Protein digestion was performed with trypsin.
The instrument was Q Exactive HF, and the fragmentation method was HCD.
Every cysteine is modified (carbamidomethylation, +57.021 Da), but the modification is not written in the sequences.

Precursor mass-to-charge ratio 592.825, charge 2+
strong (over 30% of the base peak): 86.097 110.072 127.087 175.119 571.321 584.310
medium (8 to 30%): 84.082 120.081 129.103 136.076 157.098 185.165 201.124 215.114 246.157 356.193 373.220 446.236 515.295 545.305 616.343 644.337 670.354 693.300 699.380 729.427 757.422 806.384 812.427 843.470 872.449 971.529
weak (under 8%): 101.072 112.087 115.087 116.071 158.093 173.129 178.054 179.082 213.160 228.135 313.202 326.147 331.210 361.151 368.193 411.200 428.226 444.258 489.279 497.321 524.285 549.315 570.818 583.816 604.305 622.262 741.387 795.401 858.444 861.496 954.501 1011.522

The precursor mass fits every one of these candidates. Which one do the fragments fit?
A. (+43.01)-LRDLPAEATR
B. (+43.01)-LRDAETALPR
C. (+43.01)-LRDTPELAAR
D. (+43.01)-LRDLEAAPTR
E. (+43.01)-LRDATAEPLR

Answer: D
The counts of b and y ions that match are 7 for A, 6 for B, 7 for C, 13 for D and 6 for E.

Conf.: fairly confident, 85%
Identified fragments:
ion	m/z
y1	175.12
y3	373.22
y4	444.26
y5	515.30
y6	644.34
y7	757.42
y8	872.45
b1	157.10
b2	313.20
b3	428.23
b5	670.35
b6	741.39
b7	812.43
y1-NH3	158.09
y3-NH3	356.19
y9-NH3	1011.52
b3-NH3	411.20
b4-NH3	524.29
b7-NH3	795.40
b8-H2O 2+	446.24
a1	129.10
precursor-H2O 2+	583.82
precursor-NH3 2+	584.31
immonium L/I	86.10
immonium R-NH3	112.09